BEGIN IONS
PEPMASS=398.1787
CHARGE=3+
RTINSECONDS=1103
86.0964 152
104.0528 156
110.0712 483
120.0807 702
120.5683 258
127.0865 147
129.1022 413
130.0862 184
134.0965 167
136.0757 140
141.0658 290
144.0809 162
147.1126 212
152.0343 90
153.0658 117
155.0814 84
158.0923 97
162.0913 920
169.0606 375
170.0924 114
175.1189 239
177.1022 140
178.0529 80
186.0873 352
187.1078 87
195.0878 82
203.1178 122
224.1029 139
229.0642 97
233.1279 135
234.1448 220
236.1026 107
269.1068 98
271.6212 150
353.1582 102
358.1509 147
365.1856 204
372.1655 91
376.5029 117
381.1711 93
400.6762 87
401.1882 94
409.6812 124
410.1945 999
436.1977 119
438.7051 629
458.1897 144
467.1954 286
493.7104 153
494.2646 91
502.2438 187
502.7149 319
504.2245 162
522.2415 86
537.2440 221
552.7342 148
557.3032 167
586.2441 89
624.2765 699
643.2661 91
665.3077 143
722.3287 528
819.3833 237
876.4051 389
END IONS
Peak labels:
mz,ion
147.1126,y1
234.1448,y2
365.1856,y3
502.2438,y4
665.3077,y5
722.3287,y6
819.3833,y7
410.1945,y7²⁺
876.4051,y8
438.7051,y8²⁺
504.2245,y9²⁺
186.0873,b2
129.1022,y1-H2O
130.0862,y1-NH3
353.1582,y6-NH3²⁺
401.1882,y7-H2O²⁺
552.7342,y10-NH3²⁺
169.0606,b2-NH3
158.0923,a2
127.0865,internal-GP-CO
155.0814,internal-GP
269.1068,internal-HM
358.1509,internal-GYH
586.2441,internal-PGYHM
104.0528,immonium M
110.0712,immonium H
136.0757,immonium Y
Putative IDs:
1) ANMGPGYHMSK: 0.99
Modified residues: none
Elemental formula: C50H77N15O15S2
Calculated monoisotopic mass: 1191.5165 Da
Precursor error: -1.9 ppm
Share of listed intensity explained: 49%
Bond coverage: 9 of 10
Measured neutral mass: 1191.514 Da
Order not fixed by the main ion series: A1-N2

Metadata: Enzyme used for proteolysis: trypsin. Acquisition was done on Orbitrap Ascend.